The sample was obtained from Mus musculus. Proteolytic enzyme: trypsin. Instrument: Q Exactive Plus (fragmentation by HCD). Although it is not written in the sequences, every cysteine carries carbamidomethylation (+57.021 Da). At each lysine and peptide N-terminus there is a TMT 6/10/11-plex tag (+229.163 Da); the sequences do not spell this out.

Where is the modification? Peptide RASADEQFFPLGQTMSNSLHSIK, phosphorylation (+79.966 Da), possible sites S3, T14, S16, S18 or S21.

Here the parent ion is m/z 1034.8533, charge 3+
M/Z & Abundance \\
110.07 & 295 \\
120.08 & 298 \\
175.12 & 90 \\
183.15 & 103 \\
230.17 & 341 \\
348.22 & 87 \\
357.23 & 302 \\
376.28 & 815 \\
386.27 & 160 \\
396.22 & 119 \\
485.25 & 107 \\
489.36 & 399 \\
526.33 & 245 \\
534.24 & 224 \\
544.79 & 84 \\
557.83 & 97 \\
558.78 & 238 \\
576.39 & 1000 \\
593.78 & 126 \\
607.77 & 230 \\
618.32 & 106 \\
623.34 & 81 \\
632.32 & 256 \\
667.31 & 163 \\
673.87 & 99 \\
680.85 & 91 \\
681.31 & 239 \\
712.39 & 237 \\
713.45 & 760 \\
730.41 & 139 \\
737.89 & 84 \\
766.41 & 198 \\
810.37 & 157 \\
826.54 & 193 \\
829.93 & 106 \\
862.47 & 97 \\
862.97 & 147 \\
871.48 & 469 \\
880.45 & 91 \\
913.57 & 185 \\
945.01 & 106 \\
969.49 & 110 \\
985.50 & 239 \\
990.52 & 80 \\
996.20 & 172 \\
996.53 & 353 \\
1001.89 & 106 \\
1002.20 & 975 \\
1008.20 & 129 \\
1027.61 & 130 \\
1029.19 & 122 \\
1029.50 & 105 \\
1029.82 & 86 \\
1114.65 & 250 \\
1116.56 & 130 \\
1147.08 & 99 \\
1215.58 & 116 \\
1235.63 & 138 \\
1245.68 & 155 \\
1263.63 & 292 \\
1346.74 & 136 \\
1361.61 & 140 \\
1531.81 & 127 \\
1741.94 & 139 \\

Position of the modification: S3. Written out: RAS(ph)ADEQFFPLGQTMSNSLHSIK. ion(s): b8++ at 607.77, b9++ at 681.31 and y14++ at 871.48 | fits: S3 | does not fit: T14. The site that agrees with b9++ at 681.31, y14++ at 871.48 and y8 at 1114.65 is S3 and not S16. The assignment to S3 agrees with b9++ at 681.31, y14++ at 871.48 and y8 at 1114.65, while the assignment to S18 does not.

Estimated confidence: almost certain, 99%
Fragment matches: 376.28 y1 +K | 489.36 y2 +I | 576.39 y3 +S | 713.45 y4 +H | 357.23 y4++ | 826.54 y5 +L | 913.57 y6 +S | 1027.61 y7 +N | 1114.65 y8 +S | 557.83 y8++ | 1245.68 y9 +M | 623.34 y9++ | 1346.74 y10 +T | 673.87 y10++ | 737.89 y11++ +Q | 1531.81 y12 +G | 766.41 y12++ | 1741.94 y14 +PL | 871.48 y14++ | 945.01 y15++ +F | 386.27 b1 +R | 810.37 b5 | 534.24 b7++ +EQ | 607.77 b8++ +F | 1361.61 b9 +F | 681.31 b9++ | 348.22 y4-H2O++ | 862.47 y14-H2O++ | 862.97 y14-NH3++ | 526.33 b3-H3PO4 | 712.39 b5-H3PO4 | 969.49 b7-H3PO4 | 485.25 b7-H3PO4++ | 1116.56 b8-H3PO4 | 558.78 b8-H3PO4++ | 1263.63 b9-H3PO4 | 632.32 b9-H3PO4++ | 680.85 b10-H3PO4++ | 829.93 b13-H3PO4++ | 880.45 b14-H3PO4++ | 1002.20 p-H3PO4+++ | 1029.19 p-NH3+++ | 396.22 int PLGQ | 110.07 Imm-H | 120.08 Imm-F | 230.17 tag ion